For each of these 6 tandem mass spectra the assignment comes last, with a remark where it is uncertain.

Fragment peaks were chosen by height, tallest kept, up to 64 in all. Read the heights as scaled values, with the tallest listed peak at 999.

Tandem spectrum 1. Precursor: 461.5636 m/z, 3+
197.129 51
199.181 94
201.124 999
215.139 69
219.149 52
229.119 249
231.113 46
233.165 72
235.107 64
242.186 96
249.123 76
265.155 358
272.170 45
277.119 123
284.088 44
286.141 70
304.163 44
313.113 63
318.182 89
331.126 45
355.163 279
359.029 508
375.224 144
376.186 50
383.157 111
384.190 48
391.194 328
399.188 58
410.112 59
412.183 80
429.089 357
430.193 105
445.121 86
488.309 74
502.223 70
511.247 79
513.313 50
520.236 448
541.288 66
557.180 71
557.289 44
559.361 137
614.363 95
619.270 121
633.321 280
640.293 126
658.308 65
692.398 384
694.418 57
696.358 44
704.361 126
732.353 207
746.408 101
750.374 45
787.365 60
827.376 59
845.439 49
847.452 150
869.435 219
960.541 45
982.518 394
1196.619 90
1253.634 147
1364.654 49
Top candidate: EGDVLTLLESER plus a sodium ion in place of a proton (+21.982 Da), site not determined, probability 90%
Annotation:
  304.163 y2
  391.194 y3
  520.236 y4
  633.321 y5
  746.408 y6
  847.452 y7
  960.541 y8
  1196.619 y10
  1253.634 y11
  750.374 b7
  502.223 y4-H2O
  619.270 b6-H2O
  732.353 b7-H2O
  845.439 b8-H2O

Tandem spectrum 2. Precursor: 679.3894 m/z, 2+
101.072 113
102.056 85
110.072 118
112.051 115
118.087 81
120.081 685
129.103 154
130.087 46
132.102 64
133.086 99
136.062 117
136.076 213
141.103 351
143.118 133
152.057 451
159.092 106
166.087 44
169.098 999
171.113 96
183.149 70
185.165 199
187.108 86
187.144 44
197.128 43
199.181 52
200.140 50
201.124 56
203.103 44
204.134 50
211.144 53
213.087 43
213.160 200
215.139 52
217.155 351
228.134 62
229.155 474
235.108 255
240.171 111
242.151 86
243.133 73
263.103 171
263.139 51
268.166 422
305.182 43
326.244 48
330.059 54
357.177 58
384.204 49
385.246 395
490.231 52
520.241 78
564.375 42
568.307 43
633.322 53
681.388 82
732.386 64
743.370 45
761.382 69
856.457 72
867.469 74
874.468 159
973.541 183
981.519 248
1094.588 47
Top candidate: VILQDFTGVPAVV, probability 99%
Annotation:
  118.087 y1
  217.155 y2
  385.246 y4
  213.160 b2
  326.244 b3
  874.468 b8
  973.541 b9
  856.457 b8-H2O
  185.165 a2
  268.166 VPA internal
  357.177 LQD internal
  101.072 Imm-Q
  120.081 Imm-F

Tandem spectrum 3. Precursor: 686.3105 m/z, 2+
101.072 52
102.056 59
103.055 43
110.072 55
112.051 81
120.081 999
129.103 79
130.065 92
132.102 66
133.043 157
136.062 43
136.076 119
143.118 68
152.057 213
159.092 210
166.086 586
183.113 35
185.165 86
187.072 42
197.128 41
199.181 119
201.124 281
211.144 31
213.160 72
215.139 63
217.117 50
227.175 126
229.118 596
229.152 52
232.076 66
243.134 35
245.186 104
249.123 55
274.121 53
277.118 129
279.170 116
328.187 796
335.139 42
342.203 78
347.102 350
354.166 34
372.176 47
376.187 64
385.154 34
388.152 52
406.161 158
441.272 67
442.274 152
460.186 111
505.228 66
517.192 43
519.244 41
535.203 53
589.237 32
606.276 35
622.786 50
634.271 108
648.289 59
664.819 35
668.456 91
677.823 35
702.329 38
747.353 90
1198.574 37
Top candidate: VEFEELC(cam)ADLF, probability 99%
Annotation:
  166.086 y1
  279.170 y2
  229.118 b2
  376.187 b3
  505.228 b4
  634.271 b5
  747.353 b6
  201.124 a2
  606.276 a5
  347.102 C(cam)AD internal
  354.166 EEL-H2O internal
  372.176 EEL internal
  388.152 EFE-H2O internal
  406.161 EFE internal
  460.186 LC(cam)AD internal
  519.244 FEEL internal
  535.203 EFEE internal
  102.056 Imm-E
  120.081 Imm-F
  133.043 Imm-C(cam)

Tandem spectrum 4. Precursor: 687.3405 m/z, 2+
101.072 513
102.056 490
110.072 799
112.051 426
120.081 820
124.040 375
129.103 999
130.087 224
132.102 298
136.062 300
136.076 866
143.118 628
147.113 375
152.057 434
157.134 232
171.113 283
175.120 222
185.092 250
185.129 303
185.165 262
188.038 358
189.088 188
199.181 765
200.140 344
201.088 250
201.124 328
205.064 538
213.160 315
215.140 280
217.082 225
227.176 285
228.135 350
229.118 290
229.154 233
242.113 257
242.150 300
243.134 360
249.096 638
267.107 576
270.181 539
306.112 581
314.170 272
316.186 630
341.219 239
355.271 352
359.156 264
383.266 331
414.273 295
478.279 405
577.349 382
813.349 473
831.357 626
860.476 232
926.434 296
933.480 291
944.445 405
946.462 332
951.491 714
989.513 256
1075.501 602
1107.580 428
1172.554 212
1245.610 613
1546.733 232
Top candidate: NLLHVTDTGVGM(ox)T, probability 99%
Annotation:
  228.135 b2
  341.219 b3
  478.279 b4
  577.349 b5
  951.491 b9
  1107.580 b11
  102.056 y1-H2O
  306.112 y3-H2O
  933.480 b9-H2O
  200.140 a2
  110.072 Imm-H

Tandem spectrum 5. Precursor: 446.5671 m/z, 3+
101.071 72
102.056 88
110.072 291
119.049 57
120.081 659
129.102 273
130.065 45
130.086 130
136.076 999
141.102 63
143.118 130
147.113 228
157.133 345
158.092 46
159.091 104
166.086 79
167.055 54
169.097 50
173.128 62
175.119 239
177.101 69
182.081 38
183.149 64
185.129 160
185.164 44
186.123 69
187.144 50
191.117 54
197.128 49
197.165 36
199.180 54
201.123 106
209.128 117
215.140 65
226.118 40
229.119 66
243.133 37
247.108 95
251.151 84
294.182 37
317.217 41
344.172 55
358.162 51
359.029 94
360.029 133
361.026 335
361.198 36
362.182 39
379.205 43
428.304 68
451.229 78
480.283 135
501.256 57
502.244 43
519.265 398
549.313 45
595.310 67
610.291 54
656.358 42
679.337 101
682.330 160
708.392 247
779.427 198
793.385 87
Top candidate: K(cam)LDELYGTWR, probability 15% / (cam)-KLDELYGTWR, probability 10% / KLD(cam)ELYGTWR, probability 5% / KLDE(cam)LYGTWR, probability 5% / something unlisted, probability 65%
The peaks do not settle the modification site.
Annotation under the best match:
  175.119 y1
  361.198 y2
  519.265 y4
  682.330 y5
  656.358 b5
  158.092 y1-NH3
  344.172 y2-NH3
  501.256 y4-H2O
  502.244 y4-NH3
  141.102 b2-H2O++
  358.162 LDE internal
  102.056 Imm-E
  136.076 Imm-Y
  159.091 Imm-W

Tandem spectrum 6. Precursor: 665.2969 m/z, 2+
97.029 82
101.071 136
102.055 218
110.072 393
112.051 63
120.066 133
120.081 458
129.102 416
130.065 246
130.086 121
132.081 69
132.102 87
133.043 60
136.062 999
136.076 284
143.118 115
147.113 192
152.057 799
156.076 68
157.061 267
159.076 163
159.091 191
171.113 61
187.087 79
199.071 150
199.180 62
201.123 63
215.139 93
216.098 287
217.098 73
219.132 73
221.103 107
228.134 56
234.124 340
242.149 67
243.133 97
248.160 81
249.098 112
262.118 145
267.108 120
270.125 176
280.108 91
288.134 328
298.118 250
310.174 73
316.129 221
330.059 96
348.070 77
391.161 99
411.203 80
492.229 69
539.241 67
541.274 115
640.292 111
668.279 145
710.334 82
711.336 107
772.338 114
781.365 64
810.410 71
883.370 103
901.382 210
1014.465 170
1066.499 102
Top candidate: EWIEC(cam)AHGIGGT, probability 90%
Annotation:
  120.066 y1
  541.274 y6
  772.338 y8
  901.382 y9
  1014.465 y10
  316.129 b2
  159.076 y2-H2O
  216.098 y3-H2O
  883.370 y9-H2O
  298.118 b2-H2O
  411.203 b3-H2O
  102.055 a1
  288.134 a2
  228.134 GIG internal
  110.072 Imm-H
  133.043 Imm-C(cam)
  159.091 Imm-W

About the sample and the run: The sample was prepared from Mus musculus. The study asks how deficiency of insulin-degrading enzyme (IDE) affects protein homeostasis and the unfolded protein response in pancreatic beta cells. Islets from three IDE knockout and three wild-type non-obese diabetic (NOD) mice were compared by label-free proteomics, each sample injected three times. For digestion, trypsin was used. Instrument | timsTOF. Where isotope peaks gave a fragment's charge, it was converted to its singly charged m/z.